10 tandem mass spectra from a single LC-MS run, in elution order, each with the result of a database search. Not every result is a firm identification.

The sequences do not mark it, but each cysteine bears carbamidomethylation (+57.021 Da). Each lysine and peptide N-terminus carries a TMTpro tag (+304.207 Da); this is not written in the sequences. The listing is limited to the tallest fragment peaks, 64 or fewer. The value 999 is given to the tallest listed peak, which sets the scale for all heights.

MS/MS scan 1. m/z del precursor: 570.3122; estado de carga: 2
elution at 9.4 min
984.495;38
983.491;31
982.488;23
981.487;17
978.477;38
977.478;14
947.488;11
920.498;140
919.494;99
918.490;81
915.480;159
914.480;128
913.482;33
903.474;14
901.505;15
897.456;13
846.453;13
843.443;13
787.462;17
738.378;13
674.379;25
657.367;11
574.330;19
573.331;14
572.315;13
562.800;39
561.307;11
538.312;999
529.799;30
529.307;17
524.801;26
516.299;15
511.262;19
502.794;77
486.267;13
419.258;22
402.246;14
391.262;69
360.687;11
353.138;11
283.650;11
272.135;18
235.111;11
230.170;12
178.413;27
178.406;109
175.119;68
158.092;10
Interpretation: NM(ox)ATLNR
ID confidence: uncertain
Next best: none found
Peak labels:
984.495;38 "n/a"
983.491;31 "n/a"
982.488;23 "n/a"
981.487;17 "n/a"
978.477;38 "n/a"
977.478;14 "n/a"
947.488;11 "b_6-H2O+"
920.498;140 "n/a"
919.494;99 "n/a"
918.490;81 "n/a"
915.480;159 "n/a"
914.480;128 "n/a"
913.482;33 "n/a"
903.474;14 "n/a"
901.505;15 "b_6-CH4SO+"
897.456;13 "n/a"
846.453;13 "n/a"
843.443;13 "n/a"
787.462;17 "b_5-CH4SO+"
738.378;13 "b_4+"
674.379;25 "b_4-CH4SO+"
657.367;11 "y_6-CH4SO+"
574.330;19 "y_5+"
573.331;14 "b_3-CH4SO+"
572.315;13 "n/a"
562.800;39 "n/a"
561.307;11 "precursor-H2O++"
538.312;999 "precursor-CH4SO++"
529.799;30 "n/a"
529.307;17 "n/a"
524.801;26 "n/a"
516.299;15 "n/a"
511.262;19 "n/a"
502.794;77 "n/a"
486.267;13 "y_4-NH3+"
419.258;22 "b_1+"
402.246;14 "y_3+"
391.262;69 "a_1+"
360.687;11 "n/a"
353.138;11 "n/a"
283.650;11 "n/a"
272.135;18 "y_2-NH3+"
235.111;11 "n/a"
230.170;12 "n/a"
178.413;27 "n/a"
178.406;109 "n/a"
175.119;68 "y_1+"
158.092;10 "y_1-NH3+"

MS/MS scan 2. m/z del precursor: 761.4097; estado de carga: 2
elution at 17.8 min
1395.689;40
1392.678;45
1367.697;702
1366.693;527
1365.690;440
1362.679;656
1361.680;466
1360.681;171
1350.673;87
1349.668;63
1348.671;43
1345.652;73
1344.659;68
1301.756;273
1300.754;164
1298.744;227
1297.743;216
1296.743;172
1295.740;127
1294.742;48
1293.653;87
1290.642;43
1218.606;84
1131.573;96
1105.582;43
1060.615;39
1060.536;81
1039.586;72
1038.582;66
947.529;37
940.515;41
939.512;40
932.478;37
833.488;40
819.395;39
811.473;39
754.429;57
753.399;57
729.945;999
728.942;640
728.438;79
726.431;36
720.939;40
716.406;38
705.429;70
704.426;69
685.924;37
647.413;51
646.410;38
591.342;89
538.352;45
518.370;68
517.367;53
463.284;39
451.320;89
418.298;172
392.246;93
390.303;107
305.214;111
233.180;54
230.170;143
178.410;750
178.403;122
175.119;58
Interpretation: SAGAIQNLCAGR
ID confidence: uncertain
Next best: none found
Peak labels:
1395.689;40 "n/a"
1392.678;45 "n/a"
1367.697;702 "n/a"
1366.693;527 "n/a"
1365.690;440 "n/a"
1362.679;656 "n/a"
1361.680;466 "n/a"
1360.681;171 "n/a"
1350.673;87 "n/a"
1349.668;63 "n/a"
1348.671;43 "n/a"
1345.652;73 "n/a"
1344.659;68 "n/a"
1301.756;273 "n/a"
1300.754;164 "n/a"
1298.744;227 "n/a"
1297.743;216 "n/a"
1296.743;172 "n/a"
1295.740;127 "n/a"
1294.742;48 "n/a"
1293.653;87 "n/a"
1290.642;43 "n/a"
1218.606;84 "n/a"
1131.573;96 "n/a"
1105.582;43 "n/a"
1060.615;39 "n/a"
1060.536;81 "n/a"
1039.586;72 "n/a"
1038.582;66 "n/a"
947.529;37 "n/a"
940.515;41 "n/a"
939.512;40 "n/a"
932.478;37 "n/a"
833.488;40 "n/a"
819.395;39 "n/a"
811.473;39 "n/a"
754.429;57 "n/a"
753.399;57 "n/a"
729.945;999 "n/a"
728.942;640 "n/a"
728.438;79 "n/a"
726.431;36 "n/a"
720.939;40 "n/a"
716.406;38 "n/a"
705.429;70 "n/a"
704.426;69 "b_5+"
685.924;37 "n/a"
647.413;51 "n/a"
646.410;38 "n/a"
591.342;89 "b_4+"
538.352;45 "n/a"
518.370;68 "n/a"
517.367;53 "n/a"
463.284;39 "b_2+"
451.320;89 "n/a"
418.298;172 "n/a"
392.246;93 "b_1+"
390.303;107 "n/a"
305.214;111 "intact tag"
233.180;54 "n/a"
230.170;143 "n/a"
178.410;750 "n/a"
178.403;122 "n/a"
175.119;58 "y_1+"

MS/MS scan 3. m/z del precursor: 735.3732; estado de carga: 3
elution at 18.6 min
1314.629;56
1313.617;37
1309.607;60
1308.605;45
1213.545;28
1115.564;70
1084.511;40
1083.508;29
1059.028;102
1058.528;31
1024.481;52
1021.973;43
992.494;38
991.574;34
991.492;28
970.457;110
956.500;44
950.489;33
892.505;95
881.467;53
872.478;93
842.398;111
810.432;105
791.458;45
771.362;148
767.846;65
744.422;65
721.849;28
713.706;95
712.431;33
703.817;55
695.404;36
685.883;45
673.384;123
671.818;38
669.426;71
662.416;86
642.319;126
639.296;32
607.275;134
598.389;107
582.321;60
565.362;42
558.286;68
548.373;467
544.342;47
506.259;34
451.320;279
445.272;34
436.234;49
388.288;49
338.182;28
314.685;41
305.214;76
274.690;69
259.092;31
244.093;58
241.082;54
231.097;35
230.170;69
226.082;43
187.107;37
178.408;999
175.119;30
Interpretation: S(ph)AVEAQNEVTENPK
ID confidence: probable
Next best: none found
Peak labels:
1314.629;56 "n/a"
1313.617;37 "n/a"
1309.607;60 "n/a"
1308.605;45 "n/a"
1213.545;28 "b_8+"
1115.564;70 "b_8-H3PO4+"
1084.511;40 "n/a"
1083.508;29 "n/a"
1059.028;102 "n/a"
1058.528;31 "n/a"
1024.481;52 "n/a"
1021.973;43 "n/a"
992.494;38 "n/a"
991.574;34 "y_6+"
991.492;28 "n/a"
970.457;110 "b_6+"
956.500;44 "n/a"
950.489;33 "n/a"
892.505;95 "y_5+"
881.467;53 "n/a"
872.478;93 "b_6-H3PO4+"
842.398;111 "b_5+"
810.432;105 "n/a"
791.458;45 "y_4+"
771.362;148 "b_4+"
767.846;65 "n/a"
744.422;65 "b_5-H3PO4+"
721.849;28 "n/a"
713.706;95 "n/a"
712.431;33 "n/a"
703.817;55 "n/a"
695.404;36 "n/a"
685.883;45 "n/a"
673.384;123 "b_4-H3PO4+"
671.818;38 "n/a"
669.426;71 "n/a"
662.416;86 "y_3+"
642.319;126 "b_3+"
639.296;32 "n/a"
607.275;134 "n/a"
598.389;107 "n/a"
582.321;60 "n/a"
565.362;42 "n/a"
558.286;68 "n/a"
548.373;467 "y_2+"
544.342;47 "b_3-H3PO4+"
506.259;34 "n/a"
451.320;279 "y_1+"
445.272;34 "b_2-H3PO4+"
436.234;49 "n/a"
388.288;49 "n/a"
338.182;28 "n/a"
314.685;41 "n/a"
305.214;76 "intact tag"
274.690;69 "y_2++"
259.092;31 "n/a"
244.093;58 "n/a"
241.082;54 "n/a"
231.097;35 "n/a"
230.170;69 "n/a"
226.082;43 "n/a"
187.107;37 "n/a"
178.408;999 "n/a"
175.119;30 "n/a"

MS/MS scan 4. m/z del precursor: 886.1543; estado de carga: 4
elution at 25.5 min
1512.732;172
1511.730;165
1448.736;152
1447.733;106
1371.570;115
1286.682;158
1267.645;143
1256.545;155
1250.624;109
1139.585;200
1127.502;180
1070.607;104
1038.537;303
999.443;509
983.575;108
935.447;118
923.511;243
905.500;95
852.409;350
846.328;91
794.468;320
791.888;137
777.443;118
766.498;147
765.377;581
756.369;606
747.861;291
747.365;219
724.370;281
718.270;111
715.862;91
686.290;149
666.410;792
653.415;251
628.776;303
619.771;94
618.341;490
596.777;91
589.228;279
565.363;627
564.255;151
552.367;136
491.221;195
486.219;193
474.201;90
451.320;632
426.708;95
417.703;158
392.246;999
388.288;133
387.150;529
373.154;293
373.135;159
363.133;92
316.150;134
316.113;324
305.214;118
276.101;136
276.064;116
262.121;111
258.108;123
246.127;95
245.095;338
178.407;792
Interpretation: SPEM(diox)SMQEDCISDIAPM(ox)QTDEQTNK
ID confidence: favoured
Next best: SPEMSM(diox)QEDCISDIAPM(ox)QTDEQTNK, outside chance
Positional isomers that this scan does not fully resolve.
Peak labels, assuming the first:
1512.732;172 "y_10+ isotope"
1511.730;165 "y_10+"
1448.736;152 "y_10-CH4SO+ isotope"
1447.733;106 "y_10-CH4SO+"
1371.570;115 "b_9+"
1286.682;158 "n/a"
1267.645;143 "y_8+"
1256.545;155 "b_8+"
1250.624;109 "y_8-NH3+"
1139.585;200 "y_7+"
1127.502;180 "b_7+"
1070.607;104 "n/a"
1038.537;303 "y_6+"
999.443;509 "b_6+"
983.575;108 "n/a"
935.447;118 "n/a"
923.511;243 "y_5+"
905.500;95 "y_5-H2O+"
852.409;350 "n/a"
846.328;91 "n/a"
794.468;320 "y_4+"
791.888;137 "y_11++"
777.443;118 "y_4-NH3+"
766.498;147 "n/a"
765.377;581 "n/a"
756.369;606 "y_10++"
747.861;291 "y_10-NH3++"
747.365;219 "y_10-H2O++"
724.370;281 "y_10-CH4SO++"
718.270;111 "int(PM(ox)QTDE)"
715.862;91 "n/a"
686.290;149 "n/a"
666.410;792 "y_3+"
653.415;251 "n/a"
628.776;303 "n/a"
619.771;94 "n/a"
618.341;490 "b_3+"
596.777;91 "n/a"
589.228;279 "int(PM(ox)QTD)"
565.363;627 "y_2+"
564.255;151 "n/a"
552.367;136 "n/a"
491.221;195 "n/a"
486.219;193 "n/a"
474.201;90 "int(PM(ox)QT)"
451.320;632 "y_1+"
426.708;95 "n/a"
417.703;158 "n/a"
392.246;999 "b_1+"
388.288;133 "n/a"
387.150;529 "n/a"
373.154;293 "int(PM(ox)Q)"
373.135;159 "int(QED)"
363.133;92 "n/a"
316.150;134 "int(ISD)"
316.113;324 "n/a"
305.214;118 "intact tag"
276.101;136 "int(M(ox)Q)"
276.064;116 "int(DC)"
262.121;111 "n/a"
258.108;123 "int(QE)"
246.127;95 "n/a"
245.095;338 "int(PM(ox))"
178.407;792 "n/a"

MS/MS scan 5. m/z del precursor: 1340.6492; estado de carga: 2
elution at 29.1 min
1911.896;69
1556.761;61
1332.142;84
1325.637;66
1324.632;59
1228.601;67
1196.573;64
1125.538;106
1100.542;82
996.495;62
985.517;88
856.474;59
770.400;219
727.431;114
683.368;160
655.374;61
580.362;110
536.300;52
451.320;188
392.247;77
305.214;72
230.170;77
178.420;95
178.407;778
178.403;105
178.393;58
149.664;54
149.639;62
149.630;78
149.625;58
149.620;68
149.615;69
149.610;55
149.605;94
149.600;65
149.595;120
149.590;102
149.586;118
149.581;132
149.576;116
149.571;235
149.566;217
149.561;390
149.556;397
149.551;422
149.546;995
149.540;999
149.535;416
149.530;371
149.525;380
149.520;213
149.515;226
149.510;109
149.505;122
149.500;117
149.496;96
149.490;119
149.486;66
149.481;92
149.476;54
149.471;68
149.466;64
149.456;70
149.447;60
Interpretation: SSGFSPEEAQQQDEEFEK
ID confidence: secure
Next best: none found
Peak labels:
1911.896;69 "n/a"
1556.761;61 "n/a"
1332.142;84 "precursor-NH3++"
1325.637;66 "b_10+ isotope"
1324.632;59 "b_10+"
1228.601;67 "y_7+"
1196.573;64 "b_9+"
1125.538;106 "b_8+"
1100.542;82 "y_6+"
996.495;62 "b_7+"
985.517;88 "y_5+"
856.474;59 "y_4+"
770.400;219 "b_5+"
727.431;114 "y_3+"
683.368;160 "b_4+"
655.374;61 "a_4+"
580.362;110 "y_2+"
536.300;52 "b_3+"
451.320;188 "y_1+"
392.247;77 "b_1+"
305.214;72 "intact tag"
230.170;77 "n/a"
178.420;95 "n/a"
178.407;778 "n/a"
178.403;105 "n/a"
178.393;58 "n/a"
149.664;54 "n/a"
149.639;62 "n/a"
149.630;78 "n/a"
149.625;58 "n/a"
149.620;68 "n/a"
149.615;69 "n/a"
149.610;55 "n/a"
149.605;94 "n/a"
149.600;65 "n/a"
149.595;120 "n/a"
149.590;102 "n/a"
149.586;118 "n/a"
149.581;132 "n/a"
149.576;116 "n/a"
149.571;235 "n/a"
149.566;217 "n/a"
149.561;390 "n/a"
149.556;397 "n/a"
149.551;422 "n/a"
149.546;995 "n/a"
149.540;999 "n/a"
149.535;416 "n/a"
149.530;371 "n/a"
149.525;380 "n/a"
149.520;213 "n/a"
149.515;226 "n/a"
149.510;109 "n/a"
149.505;122 "n/a"
149.500;117 "n/a"
149.496;96 "n/a"
149.490;119 "n/a"
149.486;66 "n/a"
149.481;92 "n/a"
149.476;54 "n/a"
149.471;68 "n/a"
149.466;64 "n/a"
149.456;70 "n/a"
149.447;60 "n/a"

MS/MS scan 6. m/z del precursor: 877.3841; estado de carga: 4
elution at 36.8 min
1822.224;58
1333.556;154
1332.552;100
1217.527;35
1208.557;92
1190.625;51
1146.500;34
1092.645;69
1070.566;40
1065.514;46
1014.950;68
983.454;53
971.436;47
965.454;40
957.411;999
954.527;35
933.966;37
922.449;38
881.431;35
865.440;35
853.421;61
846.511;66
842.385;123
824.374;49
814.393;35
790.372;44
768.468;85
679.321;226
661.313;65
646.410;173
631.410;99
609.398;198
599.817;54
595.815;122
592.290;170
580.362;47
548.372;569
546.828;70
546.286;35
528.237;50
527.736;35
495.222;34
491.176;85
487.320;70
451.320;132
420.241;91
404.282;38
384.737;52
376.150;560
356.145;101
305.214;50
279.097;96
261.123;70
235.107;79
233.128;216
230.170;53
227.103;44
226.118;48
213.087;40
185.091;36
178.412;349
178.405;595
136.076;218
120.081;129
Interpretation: DGDSYDPYDFSDTEEEM(ox)PQVHT(ph)PK
ID confidence: secure
Next best: none found
Peak labels:
1822.224;58 "n/a"
1333.556;154 "b_9+ isotope"
1332.552;100 "b_9+"
1217.527;35 "b_8+"
1208.557;92 "n/a"
1190.625;51 "y_7+"
1146.500;34 "n/a"
1092.645;69 "y_7-H3PO4+"
1070.566;40 "n/a"
1065.514;46 "n/a"
1014.950;68 "n/a"
983.454;53 "n/a"
971.436;47 "n/a"
965.454;40 "y_14-H3PO4++"
957.411;999 "b_6+"
954.527;35 "n/a"
933.966;37 "n/a"
922.449;38 "n/a"
881.431;35 "n/a"
865.440;35 "n/a"
853.421;61 "n/a"
846.511;66 "n/a"
842.385;123 "b_5+"
824.374;49 "b_5-H2O+"
814.393;35 "a_5+"
790.372;44 "n/a"
768.468;85 "y_4-H3PO4+"
679.321;226 "b_4+"
661.313;65 "b_4-H2O+"
646.410;173 "n/a"
631.410;99 "y_3-H3PO4+"
609.398;198 "n/a"
599.817;54 "n/a"
595.815;122 "y_7++"
592.290;170 "b_3+"
580.362;47 "n/a"
548.372;569 "y_2+"
546.828;70 "y_7-H3PO4++"
546.286;35 "n/a"
528.237;50 "n/a"
527.736;35 "n/a"
495.222;34 "n/a"
491.176;85 "int(DPYD)"
487.320;70 "n/a"
451.320;132 "y_1+"
420.241;91 "b_1+"
404.282;38 "n/a"
384.737;52 "y_4-H3PO4++"
376.150;560 "int(YDP)"
356.145;101 "n/a"
305.214;50 "intact tag"
279.097;96 "int(YD)"
261.123;70 "int(PY)"
235.107;79 "int(FS)"
233.128;216 "int(PY-CO)"
230.170;53 "n/a"
227.103;44 "n/a"
226.118;48 "int(PQ)"
213.087;40 "int(DP)"
185.091;36 "int(DP-CO)"
178.412;349 "n/a"
178.405;595 "n/a"
136.076;218 "imm. Y"
120.081;129 "imm. F"

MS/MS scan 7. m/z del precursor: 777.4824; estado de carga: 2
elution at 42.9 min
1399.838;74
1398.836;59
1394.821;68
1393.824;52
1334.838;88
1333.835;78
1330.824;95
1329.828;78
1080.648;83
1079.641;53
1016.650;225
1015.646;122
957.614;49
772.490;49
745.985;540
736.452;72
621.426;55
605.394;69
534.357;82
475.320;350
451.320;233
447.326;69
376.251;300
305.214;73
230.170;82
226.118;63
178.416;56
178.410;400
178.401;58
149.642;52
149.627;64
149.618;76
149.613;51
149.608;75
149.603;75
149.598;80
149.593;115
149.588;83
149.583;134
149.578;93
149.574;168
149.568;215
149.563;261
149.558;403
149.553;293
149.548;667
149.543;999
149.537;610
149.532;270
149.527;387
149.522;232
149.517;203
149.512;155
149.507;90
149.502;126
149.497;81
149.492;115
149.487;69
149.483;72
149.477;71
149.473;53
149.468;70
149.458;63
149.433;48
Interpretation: AVPTVLAM(ox)K
ID confidence: uncertain
Next best: none found
Peak labels:
1399.838;74 "n/a"
1398.836;59 "n/a"
1394.821;68 "n/a"
1393.824;52 "n/a"
1334.838;88 "n/a"
1333.835;78 "n/a"
1330.824;95 "n/a"
1329.828;78 "n/a"
1080.648;83 "n/a"
1079.641;53 "y_7+"
1016.650;225 "n/a"
1015.646;122 "y_7-CH4SO+"
957.614;49 "n/a"
772.490;49 "b_5+"
745.985;540 "n/a"
736.452;72 "n/a"
621.426;55 "n/a"
605.394;69 "y_3-CH4SO+"
534.357;82 "y_2-CH4SO+"
475.320;350 "b_2+"
451.320;233 "y_1+"
447.326;69 "a_2+"
376.251;300 "b_1+"
305.214;73 "intact tag"
230.170;82 "n/a"
226.118;63 "n/a"
178.416;56 "n/a"
178.410;400 "n/a"
178.401;58 "n/a"
149.642;52 "n/a"
149.627;64 "n/a"
149.618;76 "n/a"
149.613;51 "n/a"
149.608;75 "n/a"
149.603;75 "n/a"
149.598;80 "n/a"
149.593;115 "n/a"
149.588;83 "n/a"
149.583;134 "n/a"
149.578;93 "n/a"
149.574;168 "n/a"
149.568;215 "n/a"
149.563;261 "n/a"
149.558;403 "n/a"
149.553;293 "n/a"
149.548;667 "n/a"
149.543;999 "n/a"
149.537;610 "n/a"
149.532;270 "n/a"
149.527;387 "n/a"
149.522;232 "n/a"
149.517;203 "n/a"
149.512;155 "n/a"
149.507;90 "n/a"
149.502;126 "n/a"
149.497;81 "n/a"
149.492;115 "n/a"
149.487;69 "n/a"
149.483;72 "n/a"
149.477;71 "n/a"
149.473;53 "n/a"
149.468;70 "n/a"
149.458;63 "n/a"
149.433;48 "n/a"

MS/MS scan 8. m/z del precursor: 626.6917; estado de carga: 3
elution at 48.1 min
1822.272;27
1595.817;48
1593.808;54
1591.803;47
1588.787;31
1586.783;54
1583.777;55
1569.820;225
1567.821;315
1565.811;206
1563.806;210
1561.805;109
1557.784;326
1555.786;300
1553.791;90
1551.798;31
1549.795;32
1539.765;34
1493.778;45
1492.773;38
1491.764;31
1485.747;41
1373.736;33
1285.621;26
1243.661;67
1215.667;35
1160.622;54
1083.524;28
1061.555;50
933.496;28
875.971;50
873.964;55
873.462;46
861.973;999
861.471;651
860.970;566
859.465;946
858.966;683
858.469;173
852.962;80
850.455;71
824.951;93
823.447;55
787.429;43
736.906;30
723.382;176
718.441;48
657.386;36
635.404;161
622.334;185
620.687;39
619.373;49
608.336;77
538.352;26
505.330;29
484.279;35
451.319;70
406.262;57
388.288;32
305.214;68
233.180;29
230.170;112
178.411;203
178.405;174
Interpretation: TVNVVQFEPSK and a sodium ion in place of a proton (+21.982 Da), position not fixed by the fragments
ID confidence: uncertain
Next best: none found
Peak labels:
1822.272;27 "n/a"
1595.817;48 "n/a"
1593.808;54 "n/a"
1591.803;47 "n/a"
1588.787;31 "n/a"
1586.783;54 "n/a"
1583.777;55 "n/a"
1569.820;225 "n/a"
1567.821;315 "n/a"
1565.811;206 "n/a"
1563.806;210 "n/a"
1561.805;109 "n/a"
1557.784;326 "n/a"
1555.786;300 "n/a"
1553.791;90 "n/a"
1551.798;31 "n/a"
1549.795;32 "n/a"
1539.765;34 "n/a"
1493.778;45 "n/a"
1492.773;38 "n/a"
1491.764;31 "n/a"
1485.747;41 "n/a"
1373.736;33 "y_9+"
1285.621;26 "n/a"
1243.661;67 "b_8+"
1215.667;35 "a_8+"
1160.622;54 "y_7+"
1083.524;28 "n/a"
1061.555;50 "y_6+"
933.496;28 "y_5+"
875.971;50 "n/a"
873.964;55 "n/a"
873.462;46 "n/a"
861.973;999 "n/a"
861.471;651 "n/a"
860.970;566 "n/a"
859.465;946 "n/a"
858.966;683 "n/a"
858.469;173 "n/a"
852.962;80 "n/a"
850.455;71 "n/a"
824.951;93 "n/a"
823.447;55 "n/a"
787.429;43 "n/a"
736.906;30 "y_10++"
723.382;176 "n/a"
718.441;48 "b_4+"
657.386;36 "n/a"
635.404;161 "y_3+"
622.334;185 "n/a"
620.687;39 "precursor-H2O+++"
619.373;49 "b_3+"
608.336;77 "n/a"
538.352;26 "y_2+"
505.330;29 "b_2+"
484.279;35 "n/a"
451.319;70 "y_1+"
406.262;57 "b_1+"
388.288;32 "n/a"
305.214;68 "intact tag"
233.180;29 "n/a"
230.170;112 "n/a"
178.411;203 "n/a"
178.405;174 "n/a"

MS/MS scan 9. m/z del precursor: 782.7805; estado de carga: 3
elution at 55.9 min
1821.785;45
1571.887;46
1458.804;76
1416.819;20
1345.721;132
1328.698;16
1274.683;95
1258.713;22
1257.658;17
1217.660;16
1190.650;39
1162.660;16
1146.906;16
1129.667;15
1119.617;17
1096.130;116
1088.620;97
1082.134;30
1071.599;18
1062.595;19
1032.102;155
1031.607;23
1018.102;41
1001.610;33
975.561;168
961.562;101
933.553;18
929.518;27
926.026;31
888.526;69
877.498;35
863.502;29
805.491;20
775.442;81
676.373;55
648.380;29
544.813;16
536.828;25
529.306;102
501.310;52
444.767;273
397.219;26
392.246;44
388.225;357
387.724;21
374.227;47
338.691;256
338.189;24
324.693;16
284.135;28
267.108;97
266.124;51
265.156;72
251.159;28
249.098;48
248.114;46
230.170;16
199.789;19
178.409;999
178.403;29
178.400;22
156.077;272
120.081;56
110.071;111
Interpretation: SHFVLIAGEPLREPVIQH
ID confidence: secure
Next best: none found
Peak labels:
1821.785;45 "n/a"
1571.887;46 "y_14+"
1458.804;76 "y_13+"
1416.819;20 "n/a"
1345.721;132 "y_12+"
1328.698;16 "y_12-NH3+"
1274.683;95 "y_11+"
1258.713;22 "b_9+"
1257.658;17 "y_11-NH3+"
1217.660;16 "y_10+"
1190.650;39 "n/a"
1162.660;16 "n/a"
1146.906;16 "n/a"
1129.667;15 "b_8+"
1119.617;17 "n/a"
1096.130;116 "b_17++"
1088.620;97 "y_9+"
1082.134;30 "n/a"
1071.599;18 "y_9-NH3+"
1062.595;19 "n/a"
1032.102;155 "b_16++"
1031.607;23 "n/a"
1018.102;41 "n/a"
1001.610;33 "b_6+"
975.561;168 "b_15++"
961.562;101 "n/a"
933.553;18 "n/a"
929.518;27 "n/a"
926.026;31 "b_14++"
888.526;69 "b_5+"
877.498;35 "b_13++"
863.502;29 "n/a"
805.491;20 "n/a"
775.442;81 "b_4+"
676.373;55 "b_3+"
648.380;29 "a_3+"
544.813;16 "y_9++"
536.828;25 "b_7++"
529.306;102 "b_2+"
501.310;52 "b_6++"
444.767;273 "b_5++"
397.219;26 "y_3+"
392.246;44 "b_1+"
388.225;357 "b_4++"
387.724;21 "n/a"
374.227;47 "n/a"
338.691;256 "b_3++"
338.189;24 "n/a"
324.693;16 "n/a"
284.135;28 "y_2+"
267.108;97 "y_2-NH3+"
266.124;51 "y_2-H2O+"
265.156;72 "b_2++"
251.159;28 "n/a"
249.098;48 "n/a"
248.114;46 "n/a"
230.170;16 "n/a"
199.789;19 "n/a"
178.409;999 "n/a"
178.403;29 "n/a"
178.400;22 "n/a"
156.077;272 "y_1+"
120.081;56 "imm. F"
110.071;111 "imm. H"

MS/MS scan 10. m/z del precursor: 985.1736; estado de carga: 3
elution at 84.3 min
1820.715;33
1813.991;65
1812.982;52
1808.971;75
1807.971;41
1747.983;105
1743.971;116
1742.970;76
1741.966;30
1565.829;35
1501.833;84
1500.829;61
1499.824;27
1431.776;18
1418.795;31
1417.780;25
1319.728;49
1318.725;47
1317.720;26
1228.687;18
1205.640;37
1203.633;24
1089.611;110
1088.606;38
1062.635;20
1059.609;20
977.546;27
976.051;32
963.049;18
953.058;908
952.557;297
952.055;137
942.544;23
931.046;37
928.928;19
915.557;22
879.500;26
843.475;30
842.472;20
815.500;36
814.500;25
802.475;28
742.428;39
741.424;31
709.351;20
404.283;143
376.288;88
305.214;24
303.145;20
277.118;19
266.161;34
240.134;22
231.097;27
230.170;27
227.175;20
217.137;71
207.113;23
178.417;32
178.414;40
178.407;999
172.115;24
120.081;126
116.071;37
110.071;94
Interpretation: LGVNNISGIEEVNM(ox)FTNQGTVIHF
ID confidence: uncertain
Next best: none found
Peak labels:
1820.715;33 "n/a"
1813.991;65 "n/a"
1812.982;52 "n/a"
1808.971;75 "n/a"
1807.971;41 "n/a"
1747.983;105 "n/a"
1743.971;116 "n/a"
1742.970;76 "n/a"
1741.966;30 "n/a"
1565.829;35 "n/a"
1501.833;84 "n/a"
1500.829;61 "n/a"
1499.824;27 "n/a"
1431.776;18 "n/a"
1418.795;31 "n/a"
1417.780;25 "n/a"
1319.728;49 "n/a"
1318.725;47 "n/a"
1317.720;26 "n/a"
1228.687;18 "n/a"
1205.640;37 "n/a"
1203.633;24 "n/a"
1089.611;110 "n/a"
1088.606;38 "n/a"
1062.635;20 "n/a"
1059.609;20 "b_8+"
977.546;27 "n/a"
976.051;32 "n/a"
963.049;18 "n/a"
953.058;908 "n/a"
952.557;297 "n/a"
952.055;137 "n/a"
942.544;23 "n/a"
931.046;37 "n/a"
928.928;19 "n/a"
915.557;22 "b_6+"
879.500;26 "n/a"
843.475;30 "n/a"
842.472;20 "n/a"
815.500;36 "n/a"
814.500;25 "n/a"
802.475;28 "b_5+"
742.428;39 "n/a"
741.424;31 "n/a"
709.351;20 "n/a"
404.283;143 "n/a"
376.288;88 "n/a"
305.214;24 "intact tag"
303.145;20 "y_2+"
277.118;19 "n/a"
266.161;34 "n/a"
240.134;22 "n/a"
231.097;27 "n/a"
230.170;27 "n/a"
227.175;20 "n/a"
217.137;71 "n/a"
207.113;23 "n/a"
178.417;32 "n/a"
178.414;40 "n/a"
178.407;999 "n/a"
172.115;24 "n/a"
120.081;126 "imm. F"
116.071;37 "n/a"
110.071;94 "imm. H"

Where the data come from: The sample under study is from Homo sapiens. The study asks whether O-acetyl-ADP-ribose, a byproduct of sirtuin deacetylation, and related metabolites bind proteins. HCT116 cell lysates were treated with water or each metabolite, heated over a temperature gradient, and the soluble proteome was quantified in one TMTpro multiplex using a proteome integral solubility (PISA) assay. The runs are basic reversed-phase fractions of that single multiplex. Sample details: strain: HCT116; material: cell lysate; extract: soluble fraction after 48-58 °C heat gradient; multiplexed treatments: water control, O-acetyl-ADP-ribose, ADP-ribose, nicotinamide, NAD, AMP (1 mM each). Proteolytic enzyme: trypsin. Fragmentation was carried out by HCD, with Orbitrap Fusion Lumos as the instrument.